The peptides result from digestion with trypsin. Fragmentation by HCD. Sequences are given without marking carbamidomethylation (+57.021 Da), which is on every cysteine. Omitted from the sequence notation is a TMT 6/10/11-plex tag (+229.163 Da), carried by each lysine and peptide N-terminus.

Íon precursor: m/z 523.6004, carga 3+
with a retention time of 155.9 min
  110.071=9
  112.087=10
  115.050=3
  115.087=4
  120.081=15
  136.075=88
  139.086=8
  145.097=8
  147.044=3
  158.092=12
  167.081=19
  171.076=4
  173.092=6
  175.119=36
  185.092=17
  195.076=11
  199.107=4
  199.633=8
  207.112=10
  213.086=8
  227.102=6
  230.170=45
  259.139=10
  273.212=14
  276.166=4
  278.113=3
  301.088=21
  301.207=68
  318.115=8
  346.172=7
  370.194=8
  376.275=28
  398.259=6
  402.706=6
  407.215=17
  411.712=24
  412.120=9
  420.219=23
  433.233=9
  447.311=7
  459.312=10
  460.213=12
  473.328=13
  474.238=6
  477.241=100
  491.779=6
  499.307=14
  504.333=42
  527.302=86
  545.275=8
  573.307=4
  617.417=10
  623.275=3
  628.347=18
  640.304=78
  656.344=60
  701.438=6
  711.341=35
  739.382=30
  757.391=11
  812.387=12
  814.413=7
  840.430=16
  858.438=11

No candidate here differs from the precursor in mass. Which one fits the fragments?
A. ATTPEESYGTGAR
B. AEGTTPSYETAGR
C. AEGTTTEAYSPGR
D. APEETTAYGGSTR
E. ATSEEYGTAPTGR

D, APEETTAYGGSTR.

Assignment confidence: 90%
Fragment annotation:
- imm R-NH3, 112.087
- GG internal, 115.050
- imm Y, 136.075
- TA-CO internal, 145.097
- y1-NH3, 158.092
- TA internal, 173.092
- y1, 175.119
- PE-CO internal, 199.107
- PE internal, 227.102
- intact tag, 230.170
- y2-NH3, 259.139
- a1, 273.212
- y2, 276.166
- YGG internal, 278.113
- b1, 301.207
- y3-NH3, 346.172
- b2, 398.259
- y4, 420.219
- y5-NH3, 460.213
- y5, 477.241
- a3, 499.307
- b3, 527.302
- y6-NH3, 623.275
- a4, 628.347
- y6, 640.304
- b4, 656.344
- y7, 711.341
- b5-H2O, 739.382
- b5, 757.391
- y8, 812.387
- b6-H2O, 840.430
- b6, 858.438